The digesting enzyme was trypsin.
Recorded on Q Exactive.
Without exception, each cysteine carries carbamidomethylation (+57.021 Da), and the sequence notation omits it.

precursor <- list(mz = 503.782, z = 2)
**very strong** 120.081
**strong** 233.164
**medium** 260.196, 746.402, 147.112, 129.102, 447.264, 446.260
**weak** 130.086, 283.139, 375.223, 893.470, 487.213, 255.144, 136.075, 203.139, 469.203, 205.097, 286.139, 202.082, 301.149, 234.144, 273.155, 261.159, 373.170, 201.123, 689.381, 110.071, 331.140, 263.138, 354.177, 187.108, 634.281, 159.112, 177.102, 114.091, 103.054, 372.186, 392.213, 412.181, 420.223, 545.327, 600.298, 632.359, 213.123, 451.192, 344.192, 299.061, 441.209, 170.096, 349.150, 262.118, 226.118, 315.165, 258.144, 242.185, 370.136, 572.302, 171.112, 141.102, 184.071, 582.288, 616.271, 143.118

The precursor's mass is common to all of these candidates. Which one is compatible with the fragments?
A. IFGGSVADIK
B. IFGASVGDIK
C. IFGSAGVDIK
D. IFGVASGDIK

Best fit: A
In terms of matched b and y ions, the counts are 10 for A, 7 for B, 7 for C and 7 for D.

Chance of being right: 99%
Fragment ions:
147.112 y1
260.196 y2
375.223 y3
446.260 y4
545.327 y5
632.359 y6
689.381 y7
746.402 y8
893.470 y9
261.159 b2
129.102 y1-H2O
130.086 y1-NH3
242.185 y2-H2O
233.164 a2
143.118 internal-VA-CO
159.112 internal-SV-CO
171.112 internal-VA
177.102 internal-FG-CO
184.071 internal-GGS-H2O
187.108 internal-SV
202.082 internal-GGS
205.097 internal-FG
258.144 internal-SVA
262.118 internal-FGG
286.139 internal-VAD
301.149 internal-GGSV
315.165 internal-GSVA
349.150 internal-FGGS
373.170 internal-SVAD
120.081 imm F